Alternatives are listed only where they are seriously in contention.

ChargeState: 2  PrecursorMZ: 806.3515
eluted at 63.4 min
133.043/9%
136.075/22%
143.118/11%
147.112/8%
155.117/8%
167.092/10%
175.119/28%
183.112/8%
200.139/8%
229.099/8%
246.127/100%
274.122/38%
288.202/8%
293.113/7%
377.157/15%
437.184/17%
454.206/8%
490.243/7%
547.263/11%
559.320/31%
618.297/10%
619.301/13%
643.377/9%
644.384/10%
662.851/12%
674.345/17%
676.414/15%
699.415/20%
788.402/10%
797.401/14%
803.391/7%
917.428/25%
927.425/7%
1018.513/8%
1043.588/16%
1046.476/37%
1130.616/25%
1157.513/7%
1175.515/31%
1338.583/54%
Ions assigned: 133.043 -> a1, 136.075 -> immonium Y, 175.119 -> y1, 246.127 -> a2, 274.122 -> b2, 293.113 -> int(YE), 437.184 -> b3, 559.320 -> y5, 674.345 -> y6, 803.391 -> y7, 917.428 -> y8, 1046.476 -> y9, 1157.513 -> y10-H2O, 1175.515 -> y10, 1338.583 -> y11
Likeliest peptide: C(cam)LYEENEDGEVVR
Posterior probability: 0.99
Mods: carbamidomethylation on C1; Formula: C66H102N18O27S; Mass error: +0.1 ppm; Backbone bonds with an ion: 8 of 12; Cleavage: one end was not made by the enzyme; Stretches of unproven order: C1-L2, G9-V12

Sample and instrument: The sample under study is from Mus musculus. The digest was prepared with trypsin. MS/MS on Q Exactive Plus, fragmentation by HCD.